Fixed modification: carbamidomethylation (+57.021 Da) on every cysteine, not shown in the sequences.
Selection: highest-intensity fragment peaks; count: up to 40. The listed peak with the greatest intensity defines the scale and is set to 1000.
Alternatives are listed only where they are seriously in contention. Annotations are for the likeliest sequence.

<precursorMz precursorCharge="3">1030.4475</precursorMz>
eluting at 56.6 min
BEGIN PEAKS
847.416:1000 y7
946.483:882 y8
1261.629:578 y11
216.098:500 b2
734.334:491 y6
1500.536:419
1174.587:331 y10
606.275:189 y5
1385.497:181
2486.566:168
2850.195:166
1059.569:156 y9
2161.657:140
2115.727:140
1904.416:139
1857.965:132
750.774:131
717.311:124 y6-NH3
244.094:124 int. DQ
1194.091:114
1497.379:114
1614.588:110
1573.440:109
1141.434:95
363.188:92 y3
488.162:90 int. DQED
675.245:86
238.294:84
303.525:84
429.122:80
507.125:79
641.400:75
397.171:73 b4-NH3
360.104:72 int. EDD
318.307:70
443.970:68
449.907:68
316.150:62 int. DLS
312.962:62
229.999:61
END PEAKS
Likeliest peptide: SQPTSEHCWDQEDDLSDIVLQNETDK - 0.90
Mods: only the fixed ones | Explained intensity: 62% | Cleavages seen: 9 of 25 | Measured neutral mass: 3088.321 Da | Stretches of unproven order: S1-Q2, P3-L15, N22-E23, T24-K26

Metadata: This one is from Schistosoma mansoni. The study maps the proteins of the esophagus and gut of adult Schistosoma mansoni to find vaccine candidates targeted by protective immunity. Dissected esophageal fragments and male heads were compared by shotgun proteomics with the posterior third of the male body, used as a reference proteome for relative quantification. Recorded for this sample: material: esophageal fragment; time: adult, 45 days after mouse infection. Protease: trypsin.